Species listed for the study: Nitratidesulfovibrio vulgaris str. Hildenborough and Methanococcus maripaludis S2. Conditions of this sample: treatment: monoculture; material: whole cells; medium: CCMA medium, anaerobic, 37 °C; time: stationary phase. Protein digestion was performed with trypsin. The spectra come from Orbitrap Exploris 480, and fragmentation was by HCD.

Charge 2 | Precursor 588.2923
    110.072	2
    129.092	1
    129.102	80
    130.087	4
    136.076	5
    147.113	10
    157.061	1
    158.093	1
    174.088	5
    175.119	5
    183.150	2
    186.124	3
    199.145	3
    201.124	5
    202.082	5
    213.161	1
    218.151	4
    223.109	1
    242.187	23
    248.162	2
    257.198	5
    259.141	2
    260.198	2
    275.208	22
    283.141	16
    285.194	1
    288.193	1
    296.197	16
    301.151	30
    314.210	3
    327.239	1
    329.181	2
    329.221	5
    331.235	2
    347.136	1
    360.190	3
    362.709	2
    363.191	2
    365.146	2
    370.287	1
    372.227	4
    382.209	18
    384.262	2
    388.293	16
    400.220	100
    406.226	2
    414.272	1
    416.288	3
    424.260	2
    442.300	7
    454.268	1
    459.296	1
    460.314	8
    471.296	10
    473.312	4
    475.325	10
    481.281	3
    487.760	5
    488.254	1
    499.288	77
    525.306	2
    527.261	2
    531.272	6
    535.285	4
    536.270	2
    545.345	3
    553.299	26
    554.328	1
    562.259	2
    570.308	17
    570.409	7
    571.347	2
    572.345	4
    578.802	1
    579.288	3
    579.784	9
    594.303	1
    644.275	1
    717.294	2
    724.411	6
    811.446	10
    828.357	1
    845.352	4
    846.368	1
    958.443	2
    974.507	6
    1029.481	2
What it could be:
  NSYSHQQLAK 90%
Molecular formula: C50H78N16O17
Mass error: -2.6 ppm
Cleavages seen: 8 of 9
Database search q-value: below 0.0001
From protein: Pseudouridine synthase:Pseudouridine synthase, Rlu. Related protein (MMP1010, Q6LYI1)
Position in protein: 149-158
Stretches of unproven order: H5-Q6
Assigned peaks: immonium H 110.072, y1-H2O 129.102, y1-NH3 130.087, immonium Y 136.076, y1 147.113, a2 174.088, y2-NH3 201.124, b2 202.082, y2 218.151, y3-NH3 314.210, y3 331.235, b3-H2O 347.136, y6^2 362.709, b3 365.146, y7^2 406.226, y4 459.296, y8^2 487.760, y9^2 531.272, parent-H2O^2 579.288, parent-NH3^2 579.784, b6 717.294, y6 724.411, y7 811.446, b7 845.352, b8 958.443, y8 974.507, b9 1029.481